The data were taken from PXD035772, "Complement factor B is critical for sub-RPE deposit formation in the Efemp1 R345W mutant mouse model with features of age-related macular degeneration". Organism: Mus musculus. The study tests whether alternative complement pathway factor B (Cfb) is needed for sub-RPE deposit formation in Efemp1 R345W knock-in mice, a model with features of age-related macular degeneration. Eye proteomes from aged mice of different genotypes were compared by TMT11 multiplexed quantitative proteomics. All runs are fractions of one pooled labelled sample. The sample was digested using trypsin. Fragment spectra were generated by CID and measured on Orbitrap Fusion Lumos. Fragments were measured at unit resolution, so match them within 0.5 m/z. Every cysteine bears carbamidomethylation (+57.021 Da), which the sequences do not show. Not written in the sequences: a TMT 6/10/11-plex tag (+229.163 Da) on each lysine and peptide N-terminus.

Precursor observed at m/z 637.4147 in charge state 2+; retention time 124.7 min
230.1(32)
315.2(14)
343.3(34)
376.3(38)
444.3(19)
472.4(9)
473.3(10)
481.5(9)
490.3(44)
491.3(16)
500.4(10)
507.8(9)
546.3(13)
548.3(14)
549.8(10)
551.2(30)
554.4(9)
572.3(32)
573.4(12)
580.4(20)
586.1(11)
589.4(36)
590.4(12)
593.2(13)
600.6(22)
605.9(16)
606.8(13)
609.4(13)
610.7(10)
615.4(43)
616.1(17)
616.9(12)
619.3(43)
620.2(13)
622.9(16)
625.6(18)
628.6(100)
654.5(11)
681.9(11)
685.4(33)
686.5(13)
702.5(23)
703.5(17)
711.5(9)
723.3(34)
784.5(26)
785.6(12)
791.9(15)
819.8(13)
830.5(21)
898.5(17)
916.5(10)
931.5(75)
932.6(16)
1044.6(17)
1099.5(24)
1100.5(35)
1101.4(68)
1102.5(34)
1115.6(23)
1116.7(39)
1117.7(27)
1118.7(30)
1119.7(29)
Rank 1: LTQLVNK
Estimated confidence: 99%
Modified residues: only the fixed ones
Formula: C52[13C]8H106N12[15N]2O15
Theoretical neutral mass: 1272.8171 Da
Cleavages seen: 6 of 6
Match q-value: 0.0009
Precursor neutral mass: 1272.815 Da
Order not shown by the fragments: none
Peak annotations:
230.1(32) "?"
315.2(14) "a1"
343.3(34) "b1"
376.3(38) "y1"
444.3(19) "b2"
472.4(9) "y2-H2O"
473.3(10) "y2-NH3"
481.5(9) "?"
490.3(44) "y2"
491.3(16) "y2 13C"
500.4(10) "?"
507.8(9) "?"
546.3(13) "?"
548.3(14) "?"
549.8(10) "?"
551.2(30) "?"
554.4(9) "b3-H2O"
572.3(32) "b3"
573.4(12) "b3 13C"
580.4(20) "?"
586.1(11) "?"
589.4(36) "y3"
590.4(12) "y3 13C"
593.2(13) "?"
600.6(22) "?"
605.9(16) "?"
606.8(13) "?"
609.4(13) "?"
610.7(10) "?"
615.4(43) "?"
616.1(17) "?"
616.9(12) "?"
619.3(43) "?"
620.2(13) "?"
622.9(16) "?"
625.6(18) "?"
628.6(100) "prec-H2O²⁺"
654.5(11) "?"
681.9(11) "?"
685.4(33) "b4"
686.5(13) "b4 13C"
702.5(23) "y4"
703.5(17) "?"
711.5(9) "?"
723.3(34) "?"
784.5(26) "b5"
785.6(12) "b5 13C"
791.9(15) "?"
819.8(13) "?"
830.5(21) "y5"
898.5(17) "b6"
916.5(10) "?"
931.5(75) "y6"
932.6(16) "y6 13C"
1044.6(17) "?"
1099.5(24) "?"
1100.5(35) "?"
1101.4(68) "?"
1102.5(34) "?"
1115.6(23) "?"
1116.7(39) "?"
1117.7(27) "?"
1118.7(30) "?"
1119.7(29) "?"